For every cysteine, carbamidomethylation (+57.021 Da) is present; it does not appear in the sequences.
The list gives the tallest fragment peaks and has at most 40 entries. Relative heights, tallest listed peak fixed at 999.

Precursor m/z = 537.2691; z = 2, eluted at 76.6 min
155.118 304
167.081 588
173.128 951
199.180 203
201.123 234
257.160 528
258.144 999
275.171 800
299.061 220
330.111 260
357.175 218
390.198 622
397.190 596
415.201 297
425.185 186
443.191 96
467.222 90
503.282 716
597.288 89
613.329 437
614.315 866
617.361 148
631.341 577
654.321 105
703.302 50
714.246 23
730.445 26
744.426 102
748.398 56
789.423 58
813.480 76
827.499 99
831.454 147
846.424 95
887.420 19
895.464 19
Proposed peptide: (pyro)-QMSIQLDQK
Est. probability: 99%
Modified residues: cyclisation to pyroglutamate on the N-terminus
Formula: C45H76N12O16S
Theoretical neutral mass: 1072.5223 Da
Explained intensity: 74%
Measured neutral mass: 1072.524 Da
Residues whose order the peaks leave open: Q1-M2, Q8-K9
Peak labels: 258.144 = y2-NH3; 173.128 = internal SI-CO; 614.315 = y5-NH3; 275.171 = y2; 503.282 = y4; 390.198 = y3; 631.341 = y5; 257.160 = y2-H2O; 613.329 = y5-H2O; 415.201 = a4; 330.111 = b3; 201.123 = internal SI; 357.175 = internal QLD; 425.185 = b4-H2O; 831.454 = y7; 744.426 = y6; 443.191 = b4

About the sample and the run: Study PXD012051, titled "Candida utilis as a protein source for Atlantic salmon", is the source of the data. Organism(s): Salmo salar. Experimental condition: material: blood plasma. Digestion protease: trypsin. Instrument used: Q Exactive.